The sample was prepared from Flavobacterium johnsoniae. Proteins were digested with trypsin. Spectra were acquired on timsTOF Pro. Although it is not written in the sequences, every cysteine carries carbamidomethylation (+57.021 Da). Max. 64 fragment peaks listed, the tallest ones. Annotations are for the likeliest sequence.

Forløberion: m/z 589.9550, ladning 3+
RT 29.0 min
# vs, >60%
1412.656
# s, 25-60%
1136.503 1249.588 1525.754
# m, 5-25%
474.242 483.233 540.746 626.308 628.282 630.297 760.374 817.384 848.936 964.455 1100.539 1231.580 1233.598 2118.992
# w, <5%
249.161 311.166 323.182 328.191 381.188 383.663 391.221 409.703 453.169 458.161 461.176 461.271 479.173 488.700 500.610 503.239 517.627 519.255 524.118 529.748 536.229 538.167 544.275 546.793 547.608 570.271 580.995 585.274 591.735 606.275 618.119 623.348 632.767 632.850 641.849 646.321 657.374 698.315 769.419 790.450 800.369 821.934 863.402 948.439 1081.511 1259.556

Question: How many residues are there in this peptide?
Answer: 16 residues long.

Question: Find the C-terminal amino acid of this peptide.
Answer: R (arginine).

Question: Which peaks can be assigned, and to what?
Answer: y5 646.321, y6 +N 760.374, y7 +G 817.384, y8 +F 964.455, y10 +GD 1136.503, y11 +I 1249.588, y12 +Y 1412.656, y13 +I 1525.754, b5 519.255, y7-NH3 800.369, y11-H2O 1231.580, y12-NH3++ 698.315, internal NNDN 458.161

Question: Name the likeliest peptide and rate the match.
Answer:
  AGNIYIGDFGNNDNKR (confidence 99%)

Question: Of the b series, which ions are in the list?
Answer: b5.

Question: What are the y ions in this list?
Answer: y5, y6, y7, y8, y10, y11, y12 and y13.

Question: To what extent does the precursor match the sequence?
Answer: Computed m/z 589.9518, giving +5.4 ppm error.

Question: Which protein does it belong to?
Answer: Uncharacterized protein (SAMN05444388_102506, A0A1M5JFT4), residues 100 to 115.